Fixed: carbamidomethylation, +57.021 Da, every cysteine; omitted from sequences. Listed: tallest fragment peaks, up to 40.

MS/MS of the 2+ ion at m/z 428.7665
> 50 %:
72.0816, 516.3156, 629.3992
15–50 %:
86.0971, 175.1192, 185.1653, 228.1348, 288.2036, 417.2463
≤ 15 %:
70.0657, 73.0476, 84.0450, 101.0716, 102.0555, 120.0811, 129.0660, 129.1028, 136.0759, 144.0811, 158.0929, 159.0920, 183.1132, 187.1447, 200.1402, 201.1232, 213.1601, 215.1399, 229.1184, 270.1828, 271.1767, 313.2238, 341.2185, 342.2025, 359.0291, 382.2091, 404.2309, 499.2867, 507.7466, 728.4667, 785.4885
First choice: QVLIVER (prob. 85%)
Monoisotopic mass: 855.5178 Da; Error: +0.8 ppm; Matched intensity: 71%; Cleavages seen: 4 of 6; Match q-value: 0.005; Protein: Polyketide synthase protein (SMACR_00527, A0A8S8ZZJ1); Residues: 1465-1471; Organism: Sordaria macrospora; Order not shown by the fragments: I4-E6
Annotation:
| m/z | ion |
|---|---|
| 72.0816 | Imm-V |
| 84.0450 | Imm-E-H2O |
| 86.0971 | Imm-L/I |
| 101.0716 | a1 |
| 102.0555 | Imm-E |
| 158.0929 | y1-NH3 |
| 175.1192 | y1 |
| 185.1653 | int(VL-CO) |
| 200.1402 | a2 |
| 201.1232 | int(VE-CO) |
| 213.1601 | int(VL) |
| 228.1348 | b2 |
| 229.1184 | int(VE) |
| 313.2238 | a3 |
| 341.2185 | b3 |
| 342.2025 | int(IVE) |
| 499.2867 | y4-NH3 |
| 516.3156 | y4 |
| 629.3992 | y5 |
| 728.4667 | y6 |

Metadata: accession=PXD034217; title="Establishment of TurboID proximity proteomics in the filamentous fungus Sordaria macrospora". The sample was taken from Sordaria macrospora. Recorded for this sample: material: mycelium; medium: Sordaria Westergaard's medium with 50 nM biotin and 40 mg/L arginine; time: 4 days growth; treatment: biotin boost 10 µM, 30 min; extract: biotin affinity purification (Strep-Tactin). Protease for the digest: trypsin. The experiment used Q Exactive HF as its mass spectrometer. Fragment m/z values are singly charged equivalents where a charge could be assigned, and as recorded otherwise.